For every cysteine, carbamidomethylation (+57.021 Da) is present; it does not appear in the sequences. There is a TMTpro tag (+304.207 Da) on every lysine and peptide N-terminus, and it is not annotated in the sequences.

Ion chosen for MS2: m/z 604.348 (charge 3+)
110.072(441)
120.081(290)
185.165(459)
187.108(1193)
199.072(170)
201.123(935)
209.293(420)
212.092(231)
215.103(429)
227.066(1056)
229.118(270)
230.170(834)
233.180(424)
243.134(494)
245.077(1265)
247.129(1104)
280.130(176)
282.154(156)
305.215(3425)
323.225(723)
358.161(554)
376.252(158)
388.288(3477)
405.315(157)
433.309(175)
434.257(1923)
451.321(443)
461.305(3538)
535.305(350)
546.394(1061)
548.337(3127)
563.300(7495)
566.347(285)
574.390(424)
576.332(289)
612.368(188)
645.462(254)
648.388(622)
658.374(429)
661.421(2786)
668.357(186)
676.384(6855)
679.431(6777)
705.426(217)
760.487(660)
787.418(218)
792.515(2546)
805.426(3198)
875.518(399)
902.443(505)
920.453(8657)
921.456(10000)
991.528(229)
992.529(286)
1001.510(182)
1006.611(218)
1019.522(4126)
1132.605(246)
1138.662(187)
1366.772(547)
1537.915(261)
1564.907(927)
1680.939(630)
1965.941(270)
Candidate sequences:
  EELEDVIKDI (confidence 0.99)
Formula: C68[13C]14H137N13[15N]4O27 | Matched intensity: 81% | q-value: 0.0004 | Order taken from the database: D9-I10
Annotated peaks:
- int. DV-CO, 187.108
- int. DV, 215.103
- int. ED-H2O, 227.066
- y2-H2O, 229.118
- int. EL, 243.134
- int. ED, 245.077
- y2, 247.129
- tag ion, 305.215
- int. LED, 358.161
- b1, 434.257
- a2, 535.305
- int. IK, 546.394
- int. KD, 548.337
- b2, 563.300
- int. VIK, 645.462
- a3, 648.388
- b3-H2O, 658.374
- y3-H2O, 661.421
- b3, 676.384
- y3, 679.431
- int. DVIK, 760.487
- b4-H2O, 787.418
- y4, 792.515
- b4, 805.426
- b5-H2O, 902.443
- b5, 920.453
- b5 13C, 921.456
- a6, 991.528
- a6 13C, 992.529
- b6-H2O, 1001.510
- y6, 1006.611
- b6, 1019.522
- b7, 1132.605
- b8, 1564.907

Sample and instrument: Source organism: Python bivittatus. Protein digestion was performed with trypsin. The mass spectrometer used for acquisition was Q Exactive HF-X. Processing: isotope clusters collapsed and converted to charge 1; other peaks left as measured.